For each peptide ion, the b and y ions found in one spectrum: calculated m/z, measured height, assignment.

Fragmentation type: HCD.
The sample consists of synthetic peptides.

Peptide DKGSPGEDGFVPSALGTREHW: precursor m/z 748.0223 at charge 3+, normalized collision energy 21
205.097 153 (y1);
244.129 128 (b2);
301.151 45 (b3);
388.183 282 (b4);
485.249 55 (y8++);
495.712 76 (b10++);
545.246 132 (b11++);
577.291 999 (y10++);
626.825 72 (y11++);
672.807 59 (b14++);
728.870 147 (y13++);
785.369 272 (y6);
898.453 136 (y7);
927.942 718 (y17++);
950.955 53 (b19++);
971.458 53 (y18++);
990.416 136 (b10);
999.969 330 (y19++);
1019.485 369 (b20++);
1089.485 301 (b11);
1153.575 248 (y10)

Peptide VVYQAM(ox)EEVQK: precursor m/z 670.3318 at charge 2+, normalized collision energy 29
147.113 118 (y1);
199.144 582 (b2);
275.171 124 (y2);
362.207 94 (b3);
374.240 112 (y3);
390.184 10 (y6++);
425.702 13 (y7++);
489.732 97 (y8++);
503.282 108 (y4);
561.303 45 (b5);
571.263 580 (y9++);
620.798 49 (y10++);
632.325 134 (y5);
708.339 16 (b6);
779.360 259 (y6);
837.381 15 (b7);
850.398 999 (y7);
966.424 41 (b8);
978.456 355 (y8);
1065.492 14 (b9);
1141.519 740 (y9);
1193.551 5 (b10);
1240.588 40 (y10)

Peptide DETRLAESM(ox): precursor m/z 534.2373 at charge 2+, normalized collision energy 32
166.053 999 (y1);
245.077 149 (b2);
251.616 2 (b4++);
253.085 753 (y2);
308.158 5 (b5++);
343.677 13 (b6++);
382.128 29 (y3);
408.198 8 (b7++);
412.203 2 (y7++);
451.714 7 (b8++);
453.165 18 (y4);
476.724 3 (y8++);
502.226 200 (b4);
566.249 11 (y5);
615.310 110 (b5);
686.347 308 (b6);
722.350 34 (y6);
815.389 611 (b7);
823.398 125 (y7);
902.421 198 (b8)

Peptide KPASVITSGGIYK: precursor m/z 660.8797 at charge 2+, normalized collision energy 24
147.113 230 (y1);
226.155 283 (b2);
297.192 106 (b3);
310.176 365 (y2);
384.224 85 (b4);
423.260 16 (y3);
449.753 21 (b10++);
483.293 204 (b5);
506.295 19 (b11++);
537.303 65 (y5);
587.827 91 (b12++);
596.377 116 (b6);
596.832 999 (y12++);
624.335 117 (y6);
697.424 61 (b7);
725.383 256 (y7);
784.456 18 (b8);
838.467 430 (y8);
898.499 111 (b10);
937.535 158 (y9);
1011.583 379 (b11);
1024.567 286 (y10);
1095.604 415 (y11);
1174.647 194 (b12);
1192.657 673 (y12)

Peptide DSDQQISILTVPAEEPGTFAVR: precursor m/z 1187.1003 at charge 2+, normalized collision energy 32
175.119 107 (y1);
203.066 36 (b2);
318.093 27 (b3);
345.224 27 (y3);
446.152 100 (b4);
574.210 180 (b5);
687.294 108 (b6);
747.415 238 (y7);
774.326 71 (b7);
876.457 72 (y8);
887.411 39 (b8);
1000.495 24 (b9);
1173.590 999 (y11);
1272.658 171 (y12);
1373.706 211 (y13);
1486.790 205 (y14);
1599.874 49 (y15);
1686.906 131 (y16)

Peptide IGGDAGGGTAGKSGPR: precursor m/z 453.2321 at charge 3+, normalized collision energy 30
171.113 121 (b2);
175.119 5 (y1);
228.134 23 (b3);
272.172 7 (y2);
272.664 1 (y5++);
301.174 5 (y6++);
329.193 25 (y3);
336.693 11 (y7++);
343.161 24 (b4);
387.217 11 (y8++);
414.198 5 (b5);
415.728 26 (y9++);
416.225 65 (y4);
444.238 75 (y10++);
472.749 255 (y11++);
508.268 263 (y12++);
544.320 13 (y5);
565.781 81 (y13++);
592.289 1 (b15++);
594.292 291 (y14++);
601.342 63 (y6);
622.803 999 (y15++);
672.379 45 (y7);
773.426 20 (y8);
830.448 24 (y9);
887.469 32 (y10);
944.491 64 (y11);
1015.528 5 (y12)

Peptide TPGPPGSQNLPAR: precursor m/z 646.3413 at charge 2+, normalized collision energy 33
175.119 154 (y1);
199.108 130 (b2);
246.156 16 (y2);
256.129 71 (b3);
343.209 184 (y3);
353.182 46 (b4);
456.293 33 (y4);
470.254 183 (y9++);
507.256 14 (b6);
518.780 999 (y10++);
547.291 234 (y11++);
570.336 41 (y5);
595.817 347 (y12++);
698.394 41 (y6);
785.426 49 (y7);
842.448 113 (y8);
939.501 519 (y9);
949.474 26 (b10);
1036.553 66 (y10);
1093.575 224 (y11)

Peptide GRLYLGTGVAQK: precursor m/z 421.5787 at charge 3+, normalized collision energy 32
147.113 318 (y1);
173.608 12 (y3++);
214.130 175 (b2);
245.642 11 (b4++);
275.171 131 (y2);
302.177 39 (y6++);
327.214 284 (b3);
346.208 488 (y3);
387.229 95 (y8++);
445.277 139 (y4);
490.277 999 (b4);
502.298 417 (y5);
603.346 273 (y6);
603.354 273 (y11++);
603.361 273 (b5);
660.367 479 (y7);
660.383 479 (b6);
761.430 21 (b7);
773.452 16 (y8);
818.452 68 (b8)

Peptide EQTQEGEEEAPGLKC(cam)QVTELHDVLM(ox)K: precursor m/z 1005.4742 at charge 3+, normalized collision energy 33
147.113 233 (y1);
258.108 999 (b2);
294.148 651 (y2);
359.156 485 (b3);
407.232 369 (y3);
487.215 131 (b4);
506.301 372 (y4);
621.328 387 (y5);
758.387 424 (y6);
808.910 207 (y13++);
871.471 160 (y7);
942.490 616 (y16++);
978.008 193 (y17++);
1000.513 104 (y8);
1101.561 391 (y9);
1171.572 132 (y20++);
1200.083 159 (y21++);
1264.604 137 (y22++);
1379.157 105 (y24++);
1488.719 210 (y12);
1883.972 181 (y16)

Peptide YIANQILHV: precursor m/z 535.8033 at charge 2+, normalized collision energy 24
118.086 4 (y1);
255.145 63 (y2);
277.155 312 (b2);
348.192 50 (b3);
368.229 47 (y3);
397.730 24 (y7++);
454.272 39 (y8++);
462.235 18 (b4);
477.264 21 (b8++);
481.313 49 (y4);
590.293 11 (b5);
609.372 34 (y5);
703.377 11 (b6);
723.415 134 (y6);
794.452 999 (y7);
816.461 10 (b7);
907.536 49 (y8)

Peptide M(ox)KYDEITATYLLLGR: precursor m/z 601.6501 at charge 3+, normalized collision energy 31
175.119 110 (y1);
232.140 328 (y2);
276.138 84 (b2);
342.139 32 (b5++);
345.224 515 (y3);
367.732 21 (y6++);
398.681 18 (b6++);
418.255 12 (y7++);
439.201 34 (b3);
449.205 161 (b7++);
458.309 943 (y4);
484.723 34 (b8++);
535.247 72 (b9++);
554.228 55 (b4);
571.393 999 (y5);
616.779 17 (b10++);
683.271 361 (b5);
734.456 658 (y6);
796.355 309 (b6);
835.504 560 (y7);
897.402 104 (b7);
906.541 289 (y8);
968.439 98 (b8);
1007.588 174 (y9);
1069.487 82 (b9);
1232.550 56 (b10);
1345.634 23 (b11)